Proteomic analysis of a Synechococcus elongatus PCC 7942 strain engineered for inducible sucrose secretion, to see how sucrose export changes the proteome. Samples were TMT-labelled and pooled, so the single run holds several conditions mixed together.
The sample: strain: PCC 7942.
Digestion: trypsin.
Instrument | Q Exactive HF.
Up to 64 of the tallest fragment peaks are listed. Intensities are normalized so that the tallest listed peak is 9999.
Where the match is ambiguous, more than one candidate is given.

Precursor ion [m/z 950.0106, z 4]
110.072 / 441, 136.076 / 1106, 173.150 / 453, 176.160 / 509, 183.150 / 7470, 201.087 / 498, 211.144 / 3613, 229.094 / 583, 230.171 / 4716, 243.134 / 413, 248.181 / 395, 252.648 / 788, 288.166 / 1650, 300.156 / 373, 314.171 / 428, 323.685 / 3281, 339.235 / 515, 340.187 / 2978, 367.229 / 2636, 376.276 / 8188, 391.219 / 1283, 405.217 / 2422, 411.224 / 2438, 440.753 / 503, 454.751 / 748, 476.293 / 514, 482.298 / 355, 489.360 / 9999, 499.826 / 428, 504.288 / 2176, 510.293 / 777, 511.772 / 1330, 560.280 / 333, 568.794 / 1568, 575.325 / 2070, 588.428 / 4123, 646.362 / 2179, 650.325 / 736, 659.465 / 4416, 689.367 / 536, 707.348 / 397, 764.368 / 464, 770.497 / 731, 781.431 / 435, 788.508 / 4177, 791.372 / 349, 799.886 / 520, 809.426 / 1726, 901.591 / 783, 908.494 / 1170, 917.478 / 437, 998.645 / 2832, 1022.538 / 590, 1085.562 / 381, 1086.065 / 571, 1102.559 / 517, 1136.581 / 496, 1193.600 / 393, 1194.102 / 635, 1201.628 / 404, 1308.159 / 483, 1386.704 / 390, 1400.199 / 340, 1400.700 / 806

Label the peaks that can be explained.
376.276 y1 +K[+229.1629]; 489.360 y2 +I; 588.428 y3 +V; 659.465 y4 +A; 788.508 y5 +E; 901.591 y6 +I; 998.645 y7 +P; 499.826 y7^2+; 367.229 b1 +[+229.1629]-H; 504.288 b2 +H; 252.648 b2^2+; 575.325 b3 +A; 288.166 b3^2+; 646.362 b4 +A; 323.685 b4^2+; 809.426 b5 +Y; 405.217 b5^2+; 908.494 b6 +V; 454.751 b6^2+; 1022.538 b7 +N; 511.772 b7^2+; 1136.581 b8 +N; 568.794 b8^2+; 650.325 b9^2+ +Y; 707.348 b10^2+ +N; 764.368 b11^2+ +N; 799.886 b12^2+ +A; 1085.562 b15^2+ +VK[+229.1629]D; 1193.600 b17^2+ +TD; 1400.199 b21^2+; 770.497 y5-18; 560.280 b8-17^2+; 791.372 b12-17^2+; 339.235 a1; 476.293 a2; 781.431 a5; 183.150 int. PI-28; 201.087 int. EA; 211.144 int. PI; 229.094 int. NN; 243.134 int. IE; 300.156 int. EAV; 314.171 int. IEA; 340.187 int. PIE; 411.224 int. PIEA; 510.293 int. PIEAV; 689.367 int. K[+229.1629]DTD; 110.072 Imm-H; 136.076 Imm-Y; 230.171 cleaved tag; 1086.065 b15^2+ M+1; 1194.102 b17^2+ M+1; 1400.700 b21^2+ M+1

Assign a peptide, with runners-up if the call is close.
[+229.1629]-HHAAYVNNYNNAVK[+229.1629]DTDLDGQPIEAVIK[+229.1629] [99%]

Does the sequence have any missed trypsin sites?
Cleavage was missed after K14, for a total of 1.

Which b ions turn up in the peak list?
b1, b2, b3, b4, b5, b6, b7, b8, b9, b10, b11, b12, b15, b17 and b21.